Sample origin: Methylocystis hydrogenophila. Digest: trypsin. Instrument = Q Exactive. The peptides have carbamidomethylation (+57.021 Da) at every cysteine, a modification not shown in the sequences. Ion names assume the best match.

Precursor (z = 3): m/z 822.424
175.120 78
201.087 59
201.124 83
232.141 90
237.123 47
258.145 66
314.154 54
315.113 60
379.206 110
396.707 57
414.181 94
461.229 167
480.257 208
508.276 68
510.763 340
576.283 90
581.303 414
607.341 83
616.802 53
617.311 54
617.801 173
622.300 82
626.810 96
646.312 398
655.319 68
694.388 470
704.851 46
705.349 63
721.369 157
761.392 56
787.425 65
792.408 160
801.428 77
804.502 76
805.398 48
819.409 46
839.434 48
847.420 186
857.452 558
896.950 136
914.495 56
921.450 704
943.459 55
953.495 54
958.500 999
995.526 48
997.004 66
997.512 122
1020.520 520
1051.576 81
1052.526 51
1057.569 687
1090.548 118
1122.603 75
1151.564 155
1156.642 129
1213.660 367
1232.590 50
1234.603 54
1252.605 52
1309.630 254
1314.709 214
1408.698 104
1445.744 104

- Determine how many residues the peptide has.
  23 residues in total.

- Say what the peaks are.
  - 175.120: y1
- 232.141: y2
- 379.206: y3
- 480.257: y4
- 581.303: y5
- 694.388: y6
- 857.452: y7
- 958.500: y8
- 1057.569: y9
- 1156.642: y10
- 1213.660: y11
- 1314.709: y12
- 1445.744: y13
- 414.181: b4
- 721.369: b7
- 792.408: b8
- 921.450: b9
- 1020.520: b10
- 1151.564: b11
- 1252.605: b12
- 1309.630: b13
- 1408.698: b14
- 1234.603: b12-H2O
- 201.087: internal AE
- 201.124: internal VT
- 258.145: internal TGV
- 315.113: internal PGC
- 508.276: internal PPIAE
- 622.300: internal PGCPPI

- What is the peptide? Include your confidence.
  1) VPGCPPIAEVMTGVVTYITTFGR (prob. 85%)
2) PVGCPPIAEVMTGVVTYITTFGR (prob. 15%)
The peaks leave doubt about the order of one residue pair.